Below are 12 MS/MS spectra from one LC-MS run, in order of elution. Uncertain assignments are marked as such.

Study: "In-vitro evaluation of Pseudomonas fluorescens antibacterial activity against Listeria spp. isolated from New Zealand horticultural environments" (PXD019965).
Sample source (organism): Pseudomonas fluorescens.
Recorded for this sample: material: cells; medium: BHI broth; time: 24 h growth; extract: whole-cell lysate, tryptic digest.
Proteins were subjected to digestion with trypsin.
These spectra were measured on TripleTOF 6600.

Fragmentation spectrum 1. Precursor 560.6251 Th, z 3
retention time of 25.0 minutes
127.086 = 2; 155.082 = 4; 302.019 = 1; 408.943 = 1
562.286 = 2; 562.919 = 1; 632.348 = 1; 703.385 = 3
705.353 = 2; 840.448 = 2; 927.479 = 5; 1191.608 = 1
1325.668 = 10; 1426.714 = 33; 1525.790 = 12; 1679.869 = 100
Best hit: GPVTGNNISHANNKTR
Reliability: probable, 90%
Explained peaks:
127.086 = 2 [a2]; 155.082 = 4 [b2]; 302.019 = 1 [n/a]; 408.943 = 1 [n/a]
562.286 = 2 [n/a]; 562.919 = 1 [n/a]; 632.348 = 1 [y5]; 703.385 = 3 [y6]
705.353 = 2 [y13-NH3^2]; 840.448 = 2 [y7]; 927.479 = 5 [y8]; 1191.608 = 1 [n/a]
1325.668 = 10 [y12]; 1426.714 = 33 [y13]; 1525.790 = 12 [y14]; 1679.869 = 100 [precursor]

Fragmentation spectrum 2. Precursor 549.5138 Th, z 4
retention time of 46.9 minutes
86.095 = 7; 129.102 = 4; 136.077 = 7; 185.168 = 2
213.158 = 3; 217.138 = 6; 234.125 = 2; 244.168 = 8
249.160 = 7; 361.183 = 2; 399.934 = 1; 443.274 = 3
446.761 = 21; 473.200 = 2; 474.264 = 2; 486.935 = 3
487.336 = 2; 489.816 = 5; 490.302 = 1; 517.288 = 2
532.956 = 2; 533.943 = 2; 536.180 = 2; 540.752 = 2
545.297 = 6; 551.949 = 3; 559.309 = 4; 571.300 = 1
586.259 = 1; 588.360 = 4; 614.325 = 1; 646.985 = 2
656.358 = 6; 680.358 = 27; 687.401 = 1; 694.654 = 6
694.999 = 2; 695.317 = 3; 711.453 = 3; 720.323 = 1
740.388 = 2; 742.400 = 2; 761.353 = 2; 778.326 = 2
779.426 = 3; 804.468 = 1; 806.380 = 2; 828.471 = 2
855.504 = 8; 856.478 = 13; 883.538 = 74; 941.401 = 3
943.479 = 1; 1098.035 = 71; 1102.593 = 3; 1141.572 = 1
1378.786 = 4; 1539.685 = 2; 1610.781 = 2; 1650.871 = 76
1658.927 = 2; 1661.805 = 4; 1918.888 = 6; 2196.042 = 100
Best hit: LYGDHPYAHPTEGTPESVPK
Reliability: probable, 90%
Explained peaks:
86.095 = 7 [immonium L/I]; 129.102 = 4 [y1-H2O]; 136.077 = 7 [immonium Y]; 185.168 = 2 [n/a]
213.158 = 3 [n/a]; 217.138 = 6 [n/a]; 234.125 = 2 [n/a]; 244.168 = 8 [y2]
249.160 = 7 [a2]; 361.183 = 2 [n/a]; 399.934 = 1 [n/a]; 443.274 = 3 [n/a]
446.761 = 21 [n/a]; 473.200 = 2 [n/a]; 474.264 = 2 [n/a]; 486.935 = 3 [n/a]
487.336 = 2 [n/a]; 489.816 = 5 [n/a]; 490.302 = 1 [n/a]; 517.288 = 2 [n/a]
532.956 = 2 [n/a]; 533.943 = 2 [n/a]; 536.180 = 2 [n/a]; 540.752 = 2 [n/a]
545.297 = 6 [n/a]; 551.949 = 3 [n/a]; 559.309 = 4 [y5]; 571.300 = 1 [y11^2]
586.259 = 1 [b5]; 588.360 = 4 [n/a]; 614.325 = 1 [n/a]; 646.985 = 2 [n/a]
656.358 = 6 [y6]; 680.358 = 27 [n/a]; 687.401 = 1 [n/a]; 694.654 = 6 [y19^3]
694.999 = 2 [n/a]; 695.317 = 3 [n/a]; 711.453 = 3 [n/a]; 720.323 = 1 [n/a]
740.388 = 2 [y7-NH3]; 742.400 = 2 [n/a]; 761.353 = 2 [b14-H2O^2]; 778.326 = 2 [n/a]
779.426 = 3 [n/a]; 804.468 = 1 [n/a]; 806.380 = 2 [n/a]; 828.471 = 2 [n/a]
855.504 = 8 [n/a]; 856.478 = 13 [n/a]; 883.538 = 74 [n/a]; 941.401 = 3 [n/a]
943.479 = 1 [y9]; 1098.035 = 71 [n/a]; 1102.593 = 3 [n/a]; 1141.572 = 1 [y11]
1378.786 = 4 [n/a]; 1539.685 = 2 [b14]; 1610.781 = 2 [n/a]; 1650.871 = 76 [n/a]
1658.927 = 2 [n/a]; 1661.805 = 4 [n/a]; 1918.888 = 6 [y18]; 2196.042 = 100 [n/a]

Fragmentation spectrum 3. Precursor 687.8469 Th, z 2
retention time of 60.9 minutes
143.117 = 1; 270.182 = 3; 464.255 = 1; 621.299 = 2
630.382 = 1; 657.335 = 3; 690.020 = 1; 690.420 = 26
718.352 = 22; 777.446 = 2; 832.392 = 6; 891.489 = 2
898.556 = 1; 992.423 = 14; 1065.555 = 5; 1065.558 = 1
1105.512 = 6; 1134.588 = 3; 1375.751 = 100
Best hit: GLVIC[Carbamidomethyl]NPPYGER
Reliability: probable, 90%
Explained peaks:
143.117 = 1 [a2]; 270.182 = 3 [b3]; 464.255 = 1 [n/a]; 621.299 = 2 [y5]
630.382 = 1 [n/a]; 657.335 = 3 [b6]; 690.020 = 1 [n/a]; 690.420 = 26 [n/a]
718.352 = 22 [y6]; 777.446 = 2 [n/a]; 832.392 = 6 [y7]; 891.489 = 2 [n/a]
898.556 = 1 [n/a]; 992.423 = 14 [y8]; 1065.555 = 5 [n/a]; 1065.558 = 1 [n/a]
1105.512 = 6 [y9]; 1134.588 = 3 [n/a]; 1375.751 = 100 [n/a]

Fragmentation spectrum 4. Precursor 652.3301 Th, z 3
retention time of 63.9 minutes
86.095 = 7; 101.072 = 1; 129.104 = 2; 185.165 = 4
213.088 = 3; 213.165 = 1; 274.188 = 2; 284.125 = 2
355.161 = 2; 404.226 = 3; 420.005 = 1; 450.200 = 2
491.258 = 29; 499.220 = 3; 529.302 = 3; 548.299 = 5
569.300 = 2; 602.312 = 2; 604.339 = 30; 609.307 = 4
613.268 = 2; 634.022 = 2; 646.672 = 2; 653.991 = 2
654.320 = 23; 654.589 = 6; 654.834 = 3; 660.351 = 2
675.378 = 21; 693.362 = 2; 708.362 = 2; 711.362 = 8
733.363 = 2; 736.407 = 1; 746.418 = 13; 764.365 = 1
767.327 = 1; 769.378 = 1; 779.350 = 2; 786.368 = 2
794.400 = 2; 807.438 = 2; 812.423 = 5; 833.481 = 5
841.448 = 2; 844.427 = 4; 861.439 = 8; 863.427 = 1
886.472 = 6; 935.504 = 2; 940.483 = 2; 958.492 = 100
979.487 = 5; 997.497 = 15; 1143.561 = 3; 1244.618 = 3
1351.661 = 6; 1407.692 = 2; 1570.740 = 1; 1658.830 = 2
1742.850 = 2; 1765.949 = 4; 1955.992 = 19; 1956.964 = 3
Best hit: LVTAYYTGQPDAAISTQR
Reliability: secure, 99%
Explained peaks:
86.095 = 7 [immonium L/I]; 101.072 = 1 [immonium Q]; 129.104 = 2 [n/a]; 185.165 = 4 [a2]
213.088 = 3 [internal-PD]; 213.165 = 1 [n/a]; 274.188 = 2 [n/a]; 284.125 = 2 [internal-PDA]
355.161 = 2 [internal-PDAA]; 404.226 = 3 [y3]; 420.005 = 1 [n/a]; 450.200 = 2 [internal-YTGQ]
491.258 = 29 [y4]; 499.220 = 3 [internal-TAYY]; 529.302 = 3 [n/a]; 548.299 = 5 [b5]
569.300 = 2 [n/a]; 602.312 = 2 [n/a]; 604.339 = 30 [y5]; 609.307 = 4 [n/a]
613.268 = 2 [n/a]; 634.022 = 2 [n/a]; 646.672 = 2 [n/a]; 653.991 = 2 [n/a]
654.320 = 23 [n/a]; 654.589 = 6 [n/a]; 654.834 = 3 [n/a]; 660.351 = 2 [n/a]
675.378 = 21 [y6]; 693.362 = 2 [b6-H2O]; 708.362 = 2 [n/a]; 711.362 = 8 [b6]
733.363 = 2 [n/a]; 736.407 = 1 [n/a]; 746.418 = 13 [y7]; 764.365 = 1 [n/a]
767.327 = 1 [n/a]; 769.378 = 1 [n/a]; 779.350 = 2 [n/a]; 786.368 = 2 [n/a]
794.400 = 2 [b7-H2O]; 807.438 = 2 [n/a]; 812.423 = 5 [b7]; 833.481 = 5 [n/a]
841.448 = 2 [n/a]; 844.427 = 4 [y8-NH3]; 861.439 = 8 [y8]; 863.427 = 1 [n/a]
886.472 = 6 [n/a]; 935.504 = 2 [n/a]; 940.483 = 2 [y9-H2O]; 958.492 = 100 [y9]
979.487 = 5 [b9-H2O]; 997.497 = 15 [b9]; 1143.561 = 3 [y11]; 1244.618 = 3 [y12]
1351.661 = 6 [b13]; 1407.692 = 2 [y13]; 1570.740 = 1 [y14]; 1658.830 = 2 [n/a]
1742.850 = 2 [y16]; 1765.949 = 4 [n/a]; 1955.992 = 19 [n/a]; 1956.964 = 3 [n/a]

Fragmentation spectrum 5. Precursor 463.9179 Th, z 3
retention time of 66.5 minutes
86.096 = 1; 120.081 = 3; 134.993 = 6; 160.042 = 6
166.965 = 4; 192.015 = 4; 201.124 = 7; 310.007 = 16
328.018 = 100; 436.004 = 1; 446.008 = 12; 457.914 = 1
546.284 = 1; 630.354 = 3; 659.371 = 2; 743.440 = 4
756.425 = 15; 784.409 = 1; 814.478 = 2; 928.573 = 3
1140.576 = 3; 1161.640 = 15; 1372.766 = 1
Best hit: DLTGQLKAGDLMK
Reliability: uncertain, 60%
Other candidates: other, uncertain, 40%
Explained peaks:
86.096 = 1 [immonium L/I]; 120.081 = 3 [n/a]; 134.993 = 6 [n/a]; 160.042 = 6 [n/a]
166.965 = 4 [n/a]; 192.015 = 4 [n/a]; 201.124 = 7 [a2]; 310.007 = 16 [n/a]
328.018 = 100 [n/a]; 436.004 = 1 [n/a]; 446.008 = 12 [n/a]; 457.914 = 1 [precursor-H2O^3]
546.284 = 1 [n/a]; 630.354 = 3 [n/a]; 659.371 = 2 [n/a]; 743.440 = 4 [n/a]
756.425 = 15 [b7]; 784.409 = 1 [n/a]; 814.478 = 2 [n/a]; 928.573 = 3 [n/a]
1140.576 = 3 [n/a]; 1161.640 = 15 [y11]; 1372.766 = 1 [n/a]

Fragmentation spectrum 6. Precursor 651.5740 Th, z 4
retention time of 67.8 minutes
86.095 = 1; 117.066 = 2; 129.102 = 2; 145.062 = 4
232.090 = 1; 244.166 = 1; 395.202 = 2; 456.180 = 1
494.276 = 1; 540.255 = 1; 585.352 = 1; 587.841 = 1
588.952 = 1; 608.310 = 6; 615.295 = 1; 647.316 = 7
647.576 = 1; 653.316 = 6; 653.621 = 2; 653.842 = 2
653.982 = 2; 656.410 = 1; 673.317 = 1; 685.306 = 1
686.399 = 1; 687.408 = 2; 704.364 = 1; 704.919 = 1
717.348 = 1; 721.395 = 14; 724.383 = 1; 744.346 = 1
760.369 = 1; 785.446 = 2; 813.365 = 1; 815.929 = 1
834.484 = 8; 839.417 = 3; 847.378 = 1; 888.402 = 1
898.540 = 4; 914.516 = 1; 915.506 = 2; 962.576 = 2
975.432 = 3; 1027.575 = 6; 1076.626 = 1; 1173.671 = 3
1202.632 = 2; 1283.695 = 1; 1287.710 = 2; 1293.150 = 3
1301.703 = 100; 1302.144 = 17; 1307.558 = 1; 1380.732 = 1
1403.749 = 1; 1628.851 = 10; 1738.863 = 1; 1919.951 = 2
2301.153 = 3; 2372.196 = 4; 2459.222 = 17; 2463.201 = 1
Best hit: SGSAMLHYQPEDNPNKIINVGYR
Reliability: secure, 99%
Explained peaks:
86.095 = 1 [immonium L/I]; 117.066 = 2 [a2]; 129.102 = 2 [n/a]; 145.062 = 4 [b2]
232.090 = 1 [b3]; 244.166 = 1 [n/a]; 395.202 = 2 [y3]; 456.180 = 1 [n/a]
494.276 = 1 [y4]; 540.255 = 1 [n/a]; 585.352 = 1 [n/a]; 587.841 = 1 [n/a]
588.952 = 1 [n/a]; 608.310 = 6 [y5]; 615.295 = 1 [n/a]; 647.316 = 7 [precursor-NH3^4]
647.576 = 1 [n/a]; 653.316 = 6 [n/a]; 653.621 = 2 [n/a]; 653.842 = 2 [n/a]
653.982 = 2 [n/a]; 656.410 = 1 [n/a]; 673.317 = 1 [n/a]; 685.306 = 1 [n/a]
686.399 = 1 [n/a]; 687.408 = 2 [n/a]; 704.364 = 1 [y6-NH3]; 704.919 = 1 [n/a]
717.348 = 1 [n/a]; 721.395 = 14 [y6]; 724.383 = 1 [n/a]; 744.346 = 1 [n/a]
760.369 = 1 [n/a]; 785.446 = 2 [n/a]; 813.365 = 1 [n/a]; 815.929 = 1 [n/a]
834.484 = 8 [y7]; 839.417 = 3 [y22^3]; 847.378 = 1 [b8]; 888.402 = 1 [n/a]
898.540 = 4 [n/a]; 914.516 = 1 [n/a]; 915.506 = 2 [n/a]; 962.576 = 2 [y8]
975.432 = 3 [b9]; 1027.575 = 6 [n/a]; 1076.626 = 1 [y9]; 1173.671 = 3 [y10]
1202.632 = 2 [n/a]; 1283.695 = 1 [n/a]; 1287.710 = 2 [y11]; 1293.150 = 3 [n/a]
1301.703 = 100 [n/a]; 1302.144 = 17 [precursor^2]; 1307.558 = 1 [n/a]; 1380.732 = 1 [n/a]
1403.749 = 1 [n/a]; 1628.851 = 10 [y14]; 1738.863 = 1 [y15-H2O]; 1919.951 = 2 [y16]
2301.153 = 3 [y19]; 2372.196 = 4 [y20]; 2459.222 = 17 [y21]; 2463.201 = 1 [n/a]

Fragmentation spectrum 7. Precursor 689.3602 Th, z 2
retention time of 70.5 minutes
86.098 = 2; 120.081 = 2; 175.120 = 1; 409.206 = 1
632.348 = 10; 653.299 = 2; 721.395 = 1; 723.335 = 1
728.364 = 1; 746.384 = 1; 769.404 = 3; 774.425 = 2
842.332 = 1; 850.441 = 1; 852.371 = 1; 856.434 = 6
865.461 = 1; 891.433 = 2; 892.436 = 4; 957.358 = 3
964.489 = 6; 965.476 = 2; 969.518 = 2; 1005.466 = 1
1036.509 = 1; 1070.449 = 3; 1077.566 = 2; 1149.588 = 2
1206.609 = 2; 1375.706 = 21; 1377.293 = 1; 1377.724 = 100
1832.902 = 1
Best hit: [Gln->pyro-Glu]-QSPILSHPVFNR
Reliability: probable, 90%
Explained peaks:
86.098 = 2 [immonium L/I]; 120.081 = 2 [immonium F]; 175.120 = 1 [y1]; 409.206 = 1 [b4]
632.348 = 10 [y5]; 653.299 = 2 [n/a]; 721.395 = 1 [n/a]; 723.335 = 1 [n/a]
728.364 = 1 [b7-H2O]; 746.384 = 1 [b7]; 769.404 = 3 [y6]; 774.425 = 2 [n/a]
842.332 = 1 [n/a]; 850.441 = 1 [n/a]; 852.371 = 1 [n/a]; 856.434 = 6 [y7]
865.461 = 1 [n/a]; 891.433 = 2 [n/a]; 892.436 = 4 [n/a]; 957.358 = 3 [n/a]
964.489 = 6 [n/a]; 965.476 = 2 [n/a]; 969.518 = 2 [y8]; 1005.466 = 1 [n/a]
1036.509 = 1 [n/a]; 1070.449 = 3 [n/a]; 1077.566 = 2 [n/a]; 1149.588 = 2 [n/a]
1206.609 = 2 [n/a]; 1375.706 = 21 [n/a]; 1377.293 = 1 [n/a]; 1377.724 = 100 [precursor]
1832.902 = 1 [n/a]
Probably co-isolated: AVEINEAFQISR, 2+, precursor 688.86. Ions: 721.40 [y6]; 850.44 [y7]; 1077.57 [y9]; 1206.61 [y10]

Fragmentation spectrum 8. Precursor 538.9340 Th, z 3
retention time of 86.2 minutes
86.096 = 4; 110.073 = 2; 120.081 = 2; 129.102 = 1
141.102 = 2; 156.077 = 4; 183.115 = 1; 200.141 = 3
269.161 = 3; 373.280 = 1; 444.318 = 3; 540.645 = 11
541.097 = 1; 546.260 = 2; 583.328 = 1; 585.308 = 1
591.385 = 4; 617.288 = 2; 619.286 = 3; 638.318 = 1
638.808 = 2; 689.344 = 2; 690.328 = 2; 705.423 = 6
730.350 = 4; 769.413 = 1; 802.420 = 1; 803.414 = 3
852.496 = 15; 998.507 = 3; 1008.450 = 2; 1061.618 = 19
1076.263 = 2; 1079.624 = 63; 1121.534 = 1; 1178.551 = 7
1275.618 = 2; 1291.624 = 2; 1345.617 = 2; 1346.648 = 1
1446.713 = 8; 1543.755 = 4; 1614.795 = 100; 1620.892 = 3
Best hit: APGLYDMRDVLDLH
Reliability: probable, 90%
Explained peaks:
86.096 = 4 [immonium L/I]; 110.073 = 2 [immonium H]; 120.081 = 2 [n/a]; 129.102 = 1 [n/a]
141.102 = 2 [a2]; 156.077 = 4 [y1]; 183.115 = 1 [n/a]; 200.141 = 3 [n/a]
269.161 = 3 [y2]; 373.280 = 1 [n/a]; 444.318 = 3 [n/a]; 540.645 = 11 [n/a]
541.097 = 1 [n/a]; 546.260 = 2 [n/a]; 583.328 = 1 [n/a]; 585.308 = 1 [n/a]
591.385 = 4 [n/a]; 617.288 = 2 [b6]; 619.286 = 3 [n/a]; 638.318 = 1 [n/a]
638.808 = 2 [y10^2]; 689.344 = 2 [n/a]; 690.328 = 2 [n/a]; 705.423 = 6 [n/a]
730.350 = 4 [n/a]; 769.413 = 1 [n/a]; 802.420 = 1 [n/a]; 803.414 = 3 [n/a]
852.496 = 15 [n/a]; 998.507 = 3 [y8]; 1008.450 = 2 [n/a]; 1061.618 = 19 [n/a]
1076.263 = 2 [n/a]; 1079.624 = 63 [n/a]; 1121.534 = 1 [n/a]; 1178.551 = 7 [n/a]
1275.618 = 2 [n/a]; 1291.624 = 2 [n/a]; 1345.617 = 2 [n/a]; 1346.648 = 1 [b12]
1446.713 = 8 [y12]; 1543.755 = 4 [y13]; 1614.795 = 100 [precursor]; 1620.892 = 3 [n/a]

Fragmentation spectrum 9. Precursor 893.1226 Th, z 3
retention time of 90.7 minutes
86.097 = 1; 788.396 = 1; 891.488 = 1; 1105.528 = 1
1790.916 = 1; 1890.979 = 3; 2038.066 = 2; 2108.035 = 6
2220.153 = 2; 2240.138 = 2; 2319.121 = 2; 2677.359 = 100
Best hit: DGVSVAKEIELEDRFENMGAQLVK
Reliability: uncertain, 60%
Other candidates: other, uncertain, 40%
Explained peaks:
86.097 = 1 [immonium L/I]; 788.396 = 1 [n/a]; 891.488 = 1 [n/a]; 1105.528 = 1 [n/a]
1790.916 = 1 [n/a]; 1890.979 = 3 [n/a]; 2038.066 = 2 [n/a]; 2108.035 = 6 [n/a]
2220.153 = 2 [y19]; 2240.138 = 2 [n/a]; 2319.121 = 2 [b21]; 2677.359 = 100 [precursor]

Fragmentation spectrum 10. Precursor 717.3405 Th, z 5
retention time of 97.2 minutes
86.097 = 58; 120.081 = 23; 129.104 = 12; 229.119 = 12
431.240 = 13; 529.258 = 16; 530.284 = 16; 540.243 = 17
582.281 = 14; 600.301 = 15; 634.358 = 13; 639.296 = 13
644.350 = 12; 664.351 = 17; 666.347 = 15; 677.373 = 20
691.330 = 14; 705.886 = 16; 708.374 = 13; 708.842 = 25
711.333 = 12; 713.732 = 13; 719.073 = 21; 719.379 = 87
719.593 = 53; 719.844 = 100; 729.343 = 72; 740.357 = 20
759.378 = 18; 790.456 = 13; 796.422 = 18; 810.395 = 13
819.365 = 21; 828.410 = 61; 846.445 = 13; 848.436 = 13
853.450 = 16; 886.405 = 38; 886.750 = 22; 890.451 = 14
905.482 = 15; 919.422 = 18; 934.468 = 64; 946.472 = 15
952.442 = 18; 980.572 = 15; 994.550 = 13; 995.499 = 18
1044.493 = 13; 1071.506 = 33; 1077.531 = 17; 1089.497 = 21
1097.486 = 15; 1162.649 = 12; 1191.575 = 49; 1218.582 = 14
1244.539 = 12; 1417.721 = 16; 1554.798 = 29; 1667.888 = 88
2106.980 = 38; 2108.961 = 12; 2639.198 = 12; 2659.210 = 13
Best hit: SGDGALVEVVEAPDHPWFVAC[Carbamidomethyl]QFHPEFTSTPR
Reliability: probable, 90%
Explained peaks:
86.097 = 58 [immonium L/I]; 120.081 = 23 [immonium F]; 129.104 = 12 [n/a]; 229.119 = 12 [n/a]
431.240 = 13 [n/a]; 529.258 = 16 [n/a]; 530.284 = 16 [n/a]; 540.243 = 17 [n/a]
582.281 = 14 [b7-H2O]; 600.301 = 15 [b7]; 634.358 = 13 [n/a]; 639.296 = 13 [n/a]
644.350 = 12 [n/a]; 664.351 = 17 [n/a]; 666.347 = 15 [n/a]; 677.373 = 20 [n/a]
691.330 = 14 [y6-NH3]; 705.886 = 16 [n/a]; 708.374 = 13 [y6]; 708.842 = 25 [n/a]
711.333 = 12 [b8-H2O]; 713.732 = 13 [precursor-H2O^5]; 719.073 = 21 [n/a]; 719.379 = 87 [n/a]
719.593 = 53 [n/a]; 719.844 = 100 [n/a]; 729.343 = 72 [b8]; 740.357 = 20 [n/a]
759.378 = 18 [n/a]; 790.456 = 13 [n/a]; 796.422 = 18 [n/a]; 810.395 = 13 [b9-H2O]
819.365 = 21 [y20^3]; 828.410 = 61 [b9]; 846.445 = 13 [n/a]; 848.436 = 13 [n/a]
853.450 = 16 [n/a]; 886.405 = 38 [n/a]; 886.750 = 22 [n/a]; 890.451 = 14 [n/a]
905.482 = 15 [n/a]; 919.422 = 18 [n/a]; 934.468 = 64 [y8]; 946.472 = 15 [n/a]
952.442 = 18 [n/a]; 980.572 = 15 [n/a]; 994.550 = 13 [n/a]; 995.499 = 18 [n/a]
1044.493 = 13 [n/a]; 1071.506 = 33 [y9]; 1077.531 = 17 [n/a]; 1089.497 = 21 [n/a]
1097.486 = 15 [n/a]; 1162.649 = 12 [n/a]; 1191.575 = 49 [n/a]; 1218.582 = 14 [y10]
1244.539 = 12 [n/a]; 1417.721 = 16 [n/a]; 1554.798 = 29 [n/a]; 1667.888 = 88 [n/a]
2106.980 = 38 [y17]; 2108.961 = 12 [n/a]; 2639.198 = 12 [y22-NH3]; 2659.210 = 13 [n/a]

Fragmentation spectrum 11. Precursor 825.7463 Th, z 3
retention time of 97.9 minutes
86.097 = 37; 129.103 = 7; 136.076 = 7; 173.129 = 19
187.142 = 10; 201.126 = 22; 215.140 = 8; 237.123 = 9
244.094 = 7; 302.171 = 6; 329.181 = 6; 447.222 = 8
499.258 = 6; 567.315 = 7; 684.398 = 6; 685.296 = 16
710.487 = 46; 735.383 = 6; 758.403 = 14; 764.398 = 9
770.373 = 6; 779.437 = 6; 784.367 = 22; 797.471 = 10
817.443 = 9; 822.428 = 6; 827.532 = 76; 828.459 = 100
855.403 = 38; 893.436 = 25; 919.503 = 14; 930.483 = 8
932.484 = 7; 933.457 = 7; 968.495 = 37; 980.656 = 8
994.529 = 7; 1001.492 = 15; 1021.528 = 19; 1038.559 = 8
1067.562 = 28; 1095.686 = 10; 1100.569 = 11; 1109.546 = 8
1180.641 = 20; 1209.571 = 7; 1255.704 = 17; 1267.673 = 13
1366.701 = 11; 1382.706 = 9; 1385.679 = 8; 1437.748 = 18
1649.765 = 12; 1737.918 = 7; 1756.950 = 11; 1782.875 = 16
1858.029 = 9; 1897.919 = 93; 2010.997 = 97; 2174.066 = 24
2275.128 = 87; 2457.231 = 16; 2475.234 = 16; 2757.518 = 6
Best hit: SLTYLDGTELDFVKEGLNEGFK
Reliability: probable, 90%
Explained peaks:
86.097 = 37 [immonium L/I]; 129.103 = 7 [y1-H2O]; 136.076 = 7 [immonium Y]; 173.129 = 19 [a2]
187.142 = 10 [internal-LT-CO]; 201.126 = 22 [b2]; 215.140 = 8 [internal-LT]; 237.123 = 9 [n/a]
244.094 = 7 [internal-NE]; 302.171 = 6 [b3]; 329.181 = 6 [n/a]; 447.222 = 8 [y8^2]
499.258 = 6 [n/a]; 567.315 = 7 [n/a]; 684.398 = 6 [n/a]; 685.296 = 16 [n/a]
710.487 = 46 [n/a]; 735.383 = 6 [n/a]; 758.403 = 14 [n/a]; 764.398 = 9 [y7]
770.373 = 6 [n/a]; 779.437 = 6 [n/a]; 784.367 = 22 [n/a]; 797.471 = 10 [n/a]
817.443 = 9 [n/a]; 822.428 = 6 [n/a]; 827.532 = 76 [n/a]; 828.459 = 100 [n/a]
855.403 = 38 [n/a]; 893.436 = 25 [y8]; 919.503 = 14 [n/a]; 930.483 = 8 [n/a]
932.484 = 7 [b17-H2O^2]; 933.457 = 7 [n/a]; 968.495 = 37 [n/a]; 980.656 = 8 [n/a]
994.529 = 7 [n/a]; 1001.492 = 15 [n/a]; 1021.528 = 19 [y9]; 1038.559 = 8 [n/a]
1067.562 = 28 [n/a]; 1095.686 = 10 [n/a]; 1100.569 = 11 [n/a]; 1109.546 = 8 [n/a]
1180.641 = 20 [n/a]; 1209.571 = 7 [n/a]; 1255.704 = 17 [n/a]; 1267.673 = 13 [y11]
1366.701 = 11 [n/a]; 1382.706 = 9 [y12]; 1385.679 = 8 [n/a]; 1437.748 = 18 [n/a]
1649.765 = 12 [n/a]; 1737.918 = 7 [n/a]; 1756.950 = 11 [n/a]; 1782.875 = 16 [y16]
1858.029 = 9 [n/a]; 1897.919 = 93 [y17]; 2010.997 = 97 [y18]; 2174.066 = 24 [y19]
2275.128 = 87 [y20]; 2457.231 = 16 [n/a]; 2475.234 = 16 [precursor]; 2757.518 = 6 [n/a]

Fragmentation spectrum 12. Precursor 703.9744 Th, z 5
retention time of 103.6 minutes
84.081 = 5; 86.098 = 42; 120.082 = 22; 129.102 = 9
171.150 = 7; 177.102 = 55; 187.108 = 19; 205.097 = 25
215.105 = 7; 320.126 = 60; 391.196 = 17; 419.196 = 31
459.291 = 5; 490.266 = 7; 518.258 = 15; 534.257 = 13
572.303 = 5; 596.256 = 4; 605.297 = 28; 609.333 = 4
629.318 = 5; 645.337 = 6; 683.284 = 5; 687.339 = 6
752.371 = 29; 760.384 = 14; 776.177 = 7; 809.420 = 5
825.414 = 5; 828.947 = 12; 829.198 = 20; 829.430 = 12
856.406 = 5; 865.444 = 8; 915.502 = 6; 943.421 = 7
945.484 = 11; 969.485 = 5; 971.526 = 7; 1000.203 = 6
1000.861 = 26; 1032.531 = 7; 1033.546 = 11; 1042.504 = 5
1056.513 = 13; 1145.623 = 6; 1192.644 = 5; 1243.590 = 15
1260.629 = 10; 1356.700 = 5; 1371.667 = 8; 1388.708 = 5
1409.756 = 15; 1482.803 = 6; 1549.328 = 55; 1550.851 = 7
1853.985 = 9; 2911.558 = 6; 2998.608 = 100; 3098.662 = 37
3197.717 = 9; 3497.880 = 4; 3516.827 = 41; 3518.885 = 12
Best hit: GFDVVSGGTENHLFLLSLIKQDISGKDADAALGK
Reliability: probable, 90%
Explained peaks:
84.081 = 5 [immonium K-NH3]; 86.098 = 42 [immonium L/I]; 120.082 = 22 [immonium F]; 129.102 = 9 [y1-H2O]
171.150 = 7 [n/a]; 177.102 = 55 [a2]; 187.108 = 19 [y2-NH3]; 205.097 = 25 [b2]
215.105 = 7 [n/a]; 320.126 = 60 [b3]; 391.196 = 17 [a4]; 419.196 = 31 [b4]
459.291 = 5 [y5]; 490.266 = 7 [a5]; 518.258 = 15 [b5]; 534.257 = 13 [n/a]
572.303 = 5 [n/a]; 596.256 = 4 [n/a]; 605.297 = 28 [b6]; 609.333 = 4 [n/a]
629.318 = 5 [n/a]; 645.337 = 6 [n/a]; 683.284 = 5 [n/a]; 687.339 = 6 [n/a]
752.371 = 29 [n/a]; 760.384 = 14 [y8]; 776.177 = 7 [n/a]; 809.420 = 5 [n/a]
825.414 = 5 [n/a]; 828.947 = 12 [n/a]; 829.198 = 20 [n/a]; 829.430 = 12 [n/a]
856.406 = 5 [n/a]; 865.444 = 8 [n/a]; 915.502 = 6 [y18^2]; 943.421 = 7 [n/a]
945.484 = 11 [y10]; 969.485 = 5 [n/a]; 971.526 = 7 [n/a]; 1000.203 = 6 [y29^3]
1000.861 = 26 [n/a]; 1032.531 = 7 [y11]; 1033.546 = 11 [n/a]; 1042.504 = 5 [n/a]
1056.513 = 13 [n/a]; 1145.623 = 6 [y12]; 1192.644 = 5 [n/a]; 1243.590 = 15 [n/a]
1260.629 = 10 [y13]; 1356.700 = 5 [n/a]; 1371.667 = 8 [y14-NH3]; 1388.708 = 5 [y14]
1409.756 = 15 [n/a]; 1482.803 = 6 [n/a]; 1549.328 = 55 [y30^2]; 1550.851 = 7 [n/a]
1853.985 = 9 [n/a]; 2911.558 = 6 [y28]; 2998.608 = 100 [y29]; 3098.662 = 37 [n/a]
3197.717 = 9 [n/a]; 3497.880 = 4 [n/a]; 3516.827 = 41 [n/a]; 3518.885 = 12 [n/a]